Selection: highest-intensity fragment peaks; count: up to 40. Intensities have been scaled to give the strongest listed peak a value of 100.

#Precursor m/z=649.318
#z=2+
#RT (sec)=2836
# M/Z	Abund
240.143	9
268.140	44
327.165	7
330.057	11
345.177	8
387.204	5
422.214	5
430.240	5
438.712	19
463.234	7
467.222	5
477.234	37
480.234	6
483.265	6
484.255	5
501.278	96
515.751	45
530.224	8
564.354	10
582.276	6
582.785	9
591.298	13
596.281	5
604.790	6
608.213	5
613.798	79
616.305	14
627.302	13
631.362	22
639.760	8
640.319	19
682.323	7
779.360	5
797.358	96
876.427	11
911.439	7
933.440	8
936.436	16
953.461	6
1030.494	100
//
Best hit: [Gln->pyro-Glu]-QRPGPYDRPGTA
P(correct): 99%
Calculated mass: 1296.6211 Da
Backbone bonds with an ion: 8 of 11
Protein match: Heterogeneous nuclear ribonucleoprotein F (HNRNPF, P52597)
Protein positions: 205-216
Order taken from the database: Q1-R2, P9-T11
Assigned peaks: 1030.494 y10, 501.278 y5, 797.358 b7, 515.751 y10++, 268.140 b2, 477.234 b8++, 640.319 precursor-H2O++, 438.712 y8++, 936.436 b8-NH3, 616.305 y6, 876.427 y8, 240.143 a2, 345.177 y4, 933.440 y9, 530.224 int. PGPYD, 682.323 b6, 327.165 y4-H2O, 483.265 y5-H2O, 953.461 b8, 604.790 b11++, 779.360 y7, 422.214 b4, 596.281 b11-NH3++, 484.255 y5-NH3, 467.222 y9++

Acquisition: The sample material stems from Homo sapiens. The peptides under study were measured in the absence of a protease digestion step. Ions fragmented via CID.